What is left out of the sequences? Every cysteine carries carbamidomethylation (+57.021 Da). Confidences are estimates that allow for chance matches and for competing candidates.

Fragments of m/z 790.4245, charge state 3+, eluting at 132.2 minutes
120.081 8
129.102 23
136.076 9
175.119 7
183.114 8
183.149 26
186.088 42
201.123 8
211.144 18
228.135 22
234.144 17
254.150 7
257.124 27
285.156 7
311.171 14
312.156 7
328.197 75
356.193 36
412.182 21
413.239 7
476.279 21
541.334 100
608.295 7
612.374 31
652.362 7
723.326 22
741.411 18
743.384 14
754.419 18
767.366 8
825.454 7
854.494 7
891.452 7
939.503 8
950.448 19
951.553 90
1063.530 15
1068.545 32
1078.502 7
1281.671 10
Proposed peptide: AGAGVPGEQPVDLNLPLEAPPISK
Probability correct: 90%
Also possible: nothing close
PTMs: none
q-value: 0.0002
Protein match: Protein AHNAK2 (AHNAK2, Q8IVF2)
Location: 5439-5462
Protein's organism: Homo sapiens
Order taken from the database: A1-G4, P6-Q9, P10-D12, L13-L15, P20-I22, S23-K24
Ions assigned:
234.144	y_2
541.334	y_5
612.374	y_6
741.411	y_7
854.494	y_8
951.553	y_9
476.279	y_9^2
257.124	b_4
356.193	b_5
767.366	b_9
1078.502	b_12
129.102	y_1-H2O
328.197	a_5
183.114	int. IS-H2O
183.149	int. LP-CO
186.088	int. GAG
201.123	int. IS
211.144	int. LP
228.135	int. LN
254.150	int. GVP
285.156	int. GAGV
311.171	int. GVPG
312.156	int. PVD
412.182	int. PGEQ
652.362	int. PVDLNL

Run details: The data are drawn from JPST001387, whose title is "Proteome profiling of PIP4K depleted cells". This sample is of Homo sapiens origin. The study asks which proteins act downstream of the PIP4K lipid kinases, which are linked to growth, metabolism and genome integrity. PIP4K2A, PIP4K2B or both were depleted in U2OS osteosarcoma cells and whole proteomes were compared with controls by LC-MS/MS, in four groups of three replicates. Recorded for this sample: strain: U2OS; material: cells. Enzyme: trypsin. The instrument was Q Exactive.